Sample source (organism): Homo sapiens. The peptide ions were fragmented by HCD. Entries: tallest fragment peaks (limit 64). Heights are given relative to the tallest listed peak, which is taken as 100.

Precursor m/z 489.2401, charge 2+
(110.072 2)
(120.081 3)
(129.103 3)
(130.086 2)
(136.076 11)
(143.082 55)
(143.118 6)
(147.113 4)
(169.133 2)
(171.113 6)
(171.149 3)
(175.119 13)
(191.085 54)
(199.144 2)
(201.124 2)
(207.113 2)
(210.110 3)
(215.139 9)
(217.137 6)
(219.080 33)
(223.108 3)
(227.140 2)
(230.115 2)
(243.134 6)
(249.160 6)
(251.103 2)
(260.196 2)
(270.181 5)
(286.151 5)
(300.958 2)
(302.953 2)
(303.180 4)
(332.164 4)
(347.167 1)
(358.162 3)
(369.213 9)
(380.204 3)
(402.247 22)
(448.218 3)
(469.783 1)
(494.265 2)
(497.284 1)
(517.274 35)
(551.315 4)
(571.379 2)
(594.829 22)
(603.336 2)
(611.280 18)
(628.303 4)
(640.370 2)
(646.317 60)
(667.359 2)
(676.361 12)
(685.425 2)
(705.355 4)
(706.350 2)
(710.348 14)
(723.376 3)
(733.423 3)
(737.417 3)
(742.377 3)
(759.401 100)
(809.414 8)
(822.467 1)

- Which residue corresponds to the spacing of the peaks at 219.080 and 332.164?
  Subtraction gives 113.084, which matches the residue mass of leucine or isoleucine (L/I) (113.084).

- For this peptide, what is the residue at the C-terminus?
  Arginine, written R.

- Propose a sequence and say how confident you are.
  SMLEDVQR, very strong, 99%

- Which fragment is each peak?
  759.401 is y6, 646.317 is y5, 191.085 is a2, 517.274 is y4, 219.080 is b2, 402.247 is y3, 175.119 is y1, 215.139 is internal LE-CO, 243.134 is internal LE, 286.151 is y2-NH3, 303.180 is y2, 628.303 is y5-H2O, 332.164 is b3, 380.204 is y6 2+, 358.162 is internal LED, 742.377 is y6-NH3

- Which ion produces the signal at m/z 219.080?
  m/z 219.080, ion b2, the first 2 residues (SM), charge 1+.